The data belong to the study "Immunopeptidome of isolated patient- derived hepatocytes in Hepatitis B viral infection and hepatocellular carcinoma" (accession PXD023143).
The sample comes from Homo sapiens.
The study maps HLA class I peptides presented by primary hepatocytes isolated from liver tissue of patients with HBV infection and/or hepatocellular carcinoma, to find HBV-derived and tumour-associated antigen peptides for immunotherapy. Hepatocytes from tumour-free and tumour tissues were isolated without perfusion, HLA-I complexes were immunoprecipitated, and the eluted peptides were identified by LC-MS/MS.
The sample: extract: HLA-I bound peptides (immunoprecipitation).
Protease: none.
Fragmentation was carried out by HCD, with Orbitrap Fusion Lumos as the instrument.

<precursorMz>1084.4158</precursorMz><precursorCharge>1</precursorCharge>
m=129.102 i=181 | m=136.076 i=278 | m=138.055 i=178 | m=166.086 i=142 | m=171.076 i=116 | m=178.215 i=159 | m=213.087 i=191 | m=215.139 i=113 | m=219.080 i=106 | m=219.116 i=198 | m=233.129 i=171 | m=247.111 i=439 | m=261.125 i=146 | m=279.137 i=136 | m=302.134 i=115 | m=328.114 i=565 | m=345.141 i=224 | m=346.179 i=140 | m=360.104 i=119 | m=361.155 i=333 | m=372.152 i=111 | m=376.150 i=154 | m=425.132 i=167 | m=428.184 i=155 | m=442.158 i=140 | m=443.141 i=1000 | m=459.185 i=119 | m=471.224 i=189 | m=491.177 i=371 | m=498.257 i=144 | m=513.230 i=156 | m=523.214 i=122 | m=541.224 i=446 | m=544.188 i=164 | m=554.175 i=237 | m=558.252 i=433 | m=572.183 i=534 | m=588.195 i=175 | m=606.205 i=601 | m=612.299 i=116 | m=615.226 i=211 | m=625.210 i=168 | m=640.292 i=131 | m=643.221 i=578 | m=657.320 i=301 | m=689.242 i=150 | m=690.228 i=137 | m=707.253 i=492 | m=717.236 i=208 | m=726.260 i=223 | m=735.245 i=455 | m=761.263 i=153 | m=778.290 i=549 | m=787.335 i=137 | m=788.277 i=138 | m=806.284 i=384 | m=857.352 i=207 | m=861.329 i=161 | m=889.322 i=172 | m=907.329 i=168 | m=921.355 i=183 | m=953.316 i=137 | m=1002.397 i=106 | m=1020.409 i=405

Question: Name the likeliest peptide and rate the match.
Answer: YPDDDEAM(ox)L
ID confidence: firm, 99%
Also possible: none

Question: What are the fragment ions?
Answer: 279.137 = y2, 921.355 = y8, 261.125 = b2, 376.150 = b3, 491.177 = b4, 606.205 = b5, 735.245 = b6, 806.284 = b7, 953.316 = b8, 215.139 = y2-CH4SO, 857.352 = y8-CH4SO, 588.195 = b5-H2O, 717.236 = b6-H2O, 788.277 = b7-H2O, 889.322 = b8-CH4SO, 233.129 = a2, 707.253 = a6, 778.290 = a7, 1020.409 = parent-CH4SO, 328.114 = internal-PDD, 360.104 = internal-DDE, 443.141 = internal-PDDD, 572.183 = internal-PDDDE, 643.221 = internal-PDDDEA, 136.076 = immonium Y

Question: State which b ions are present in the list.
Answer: b2, b3, b4, b5, b6, b7 and b8.

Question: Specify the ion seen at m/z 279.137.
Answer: The ion at m/z 279.137 is y2, corresponding to the last 2 residues (ML), charge 1+.